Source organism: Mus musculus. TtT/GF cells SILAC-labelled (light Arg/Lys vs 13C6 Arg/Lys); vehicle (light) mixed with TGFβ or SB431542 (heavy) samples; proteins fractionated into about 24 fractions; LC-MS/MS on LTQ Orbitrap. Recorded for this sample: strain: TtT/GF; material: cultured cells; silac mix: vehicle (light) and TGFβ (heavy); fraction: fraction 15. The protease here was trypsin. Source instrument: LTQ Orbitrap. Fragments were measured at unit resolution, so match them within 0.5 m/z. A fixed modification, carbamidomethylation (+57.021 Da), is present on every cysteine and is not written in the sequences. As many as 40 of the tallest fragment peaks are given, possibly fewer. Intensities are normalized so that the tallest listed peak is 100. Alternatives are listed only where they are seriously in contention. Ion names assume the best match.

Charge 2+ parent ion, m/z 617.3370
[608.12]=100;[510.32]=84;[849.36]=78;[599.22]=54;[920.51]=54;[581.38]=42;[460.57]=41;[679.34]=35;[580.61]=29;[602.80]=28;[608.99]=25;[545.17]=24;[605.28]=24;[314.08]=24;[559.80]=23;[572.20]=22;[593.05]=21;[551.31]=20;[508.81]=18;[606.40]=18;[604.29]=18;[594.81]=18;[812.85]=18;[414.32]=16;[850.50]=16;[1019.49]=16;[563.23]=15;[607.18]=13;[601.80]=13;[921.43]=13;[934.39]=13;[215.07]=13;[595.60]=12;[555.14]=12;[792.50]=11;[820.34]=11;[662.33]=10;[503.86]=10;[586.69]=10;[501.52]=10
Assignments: b2 at 215.07; b3 at 314.08; y3 at 414.32; y8^2+ at 460.57; y9^2+ at 510.32; y4 at 551.31; y10^2+ at 559.80; prec-H2O^2+ at 608.12; y5-NH3 at 662.33; y5 at 679.34; y6 at 792.50; b8 at 820.34; y7 at 849.36; y7 13C at 850.50; y8 at 920.51; y8 13C at 921.43; b9 at 934.39; y9 at 1019.49
Sequences that fit:
  DVVAGIQHNFK[+6.0201], 0.99
Modifications: a heavy SILAC label on K11
Calculated monoisotopic mass: 1232.6609 Da
Precursor mass error: -1.2 ppm